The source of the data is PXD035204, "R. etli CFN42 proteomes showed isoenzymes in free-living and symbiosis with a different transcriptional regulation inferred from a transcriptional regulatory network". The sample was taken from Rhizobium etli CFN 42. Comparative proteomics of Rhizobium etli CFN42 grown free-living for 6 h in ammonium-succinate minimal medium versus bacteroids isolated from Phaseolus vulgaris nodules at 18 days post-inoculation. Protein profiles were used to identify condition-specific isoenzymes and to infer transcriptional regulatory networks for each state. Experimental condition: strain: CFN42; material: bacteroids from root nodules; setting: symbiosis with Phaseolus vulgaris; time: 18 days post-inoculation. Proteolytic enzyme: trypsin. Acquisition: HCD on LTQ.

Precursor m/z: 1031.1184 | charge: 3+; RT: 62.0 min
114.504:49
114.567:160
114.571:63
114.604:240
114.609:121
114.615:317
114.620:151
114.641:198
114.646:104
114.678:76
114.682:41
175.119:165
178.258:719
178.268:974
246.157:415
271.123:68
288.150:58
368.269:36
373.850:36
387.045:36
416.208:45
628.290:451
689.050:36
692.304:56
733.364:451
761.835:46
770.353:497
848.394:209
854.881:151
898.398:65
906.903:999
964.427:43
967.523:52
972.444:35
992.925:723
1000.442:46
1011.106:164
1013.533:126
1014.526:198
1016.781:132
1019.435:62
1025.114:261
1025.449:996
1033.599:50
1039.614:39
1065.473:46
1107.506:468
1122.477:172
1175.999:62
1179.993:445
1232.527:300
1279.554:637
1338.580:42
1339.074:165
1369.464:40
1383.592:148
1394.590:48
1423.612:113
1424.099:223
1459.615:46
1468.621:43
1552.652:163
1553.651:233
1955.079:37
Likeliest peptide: MRQPDLHGGDGDTGDRPHGEDDAWTEAR
Estimated confidence: 0.99
Not ruled out: none in contention
Modifications: none
Formula: C125H187N43O48S
Calculated monoisotopic mass: 3090.3234 Da
Explained intensity: 64%
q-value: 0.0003
Neutral mass: 3090.333 Da
Stretches of unproven order: M1-R2, P4-D5, H7-D10, T13-D15, P17-G19, E20-D21, A23-E26
Labelled peaks:
114.504:49 = unassigned
114.567:160 = unassigned
114.571:63 = unassigned
114.604:240 = unassigned
114.609:121 = unassigned
114.615:317 = unassigned
114.620:151 = unassigned
114.641:198 = unassigned
114.646:104 = unassigned
114.678:76 = unassigned
114.682:41 = unassigned
175.119:165 = y1
178.258:719 = unassigned
178.268:974 = unassigned
246.157:415 = y2
271.123:68 = b2-NH3
288.150:58 = b2
368.269:36 = unassigned
373.850:36 = unassigned
387.045:36 = unassigned
416.208:45 = b3
628.290:451 = b5
689.050:36 = unassigned
692.304:56 = y12 2+
733.364:451 = y6
761.835:46 = y13-NH3 2+
770.353:497 = y13 2+
848.394:209 = y7
854.881:151 = b16 2+
898.398:65 = y16-NH3 2+
906.903:999 = y16 2+
964.427:43 = y17 2+
967.523:52 = unassigned
972.444:35 = unassigned
992.925:723 = y18 2+
1000.442:46 = b19 2+
1011.106:164 = unassigned
1013.533:126 = unassigned
1014.526:198 = unassigned
1016.781:132 = unassigned
1019.435:62 = unassigned
1025.114:261 = p-H2O 3+
1025.449:996 = p-NH3 3+
1033.599:50 = unassigned
1039.614:39 = unassigned
1065.473:46 = unassigned
1107.506:468 = b10
1122.477:172 = b21 2+
1175.999:62 = y22 2+
1179.993:445 = b22 2+
1232.527:300 = y23 2+
1279.554:637 = b12
1338.580:42 = y25 2+
1339.074:165 = unassigned
1369.464:40 = unassigned
1383.592:148 = y12
1394.590:48 = unassigned
1423.612:113 = b26 2+
1424.099:223 = unassigned
1459.615:46 = unassigned
1468.621:43 = unassigned
1552.652:163 = b15
1553.651:233 = b15 13C
1955.079:37 = unassigned